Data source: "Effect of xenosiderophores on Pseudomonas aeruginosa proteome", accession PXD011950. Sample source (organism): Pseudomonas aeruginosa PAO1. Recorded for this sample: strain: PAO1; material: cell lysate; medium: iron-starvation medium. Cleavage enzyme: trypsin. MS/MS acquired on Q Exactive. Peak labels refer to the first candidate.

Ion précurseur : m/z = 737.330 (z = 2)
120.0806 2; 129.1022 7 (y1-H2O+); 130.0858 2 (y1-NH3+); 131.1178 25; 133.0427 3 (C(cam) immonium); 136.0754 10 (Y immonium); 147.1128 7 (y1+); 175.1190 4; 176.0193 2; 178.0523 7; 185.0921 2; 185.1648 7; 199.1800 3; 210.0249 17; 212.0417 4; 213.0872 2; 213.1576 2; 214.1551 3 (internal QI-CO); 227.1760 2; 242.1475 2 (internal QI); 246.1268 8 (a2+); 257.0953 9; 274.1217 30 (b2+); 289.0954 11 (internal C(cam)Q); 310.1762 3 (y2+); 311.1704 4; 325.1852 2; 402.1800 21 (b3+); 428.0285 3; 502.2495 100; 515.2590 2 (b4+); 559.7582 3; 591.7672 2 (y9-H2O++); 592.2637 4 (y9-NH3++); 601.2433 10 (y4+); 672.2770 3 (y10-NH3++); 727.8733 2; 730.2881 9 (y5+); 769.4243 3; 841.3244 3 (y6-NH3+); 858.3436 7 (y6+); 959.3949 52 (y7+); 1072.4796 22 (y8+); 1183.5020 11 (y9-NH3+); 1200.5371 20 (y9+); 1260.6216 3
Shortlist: {"LC(cam)QITQEC(cam)MYK": "99%"}
Formula: C61H100N16O20S3
Calculated monoisotopic mass: 1472.6462 Da
Protein match: Methionine aminopeptidase (map, Q9HXY1)
Position in protein: 124-134
Protein's organism: Pseudomonas aeruginosa
Neutral mass: 1472.645 Da
Stretches of unproven order: L1-C2, C8-M9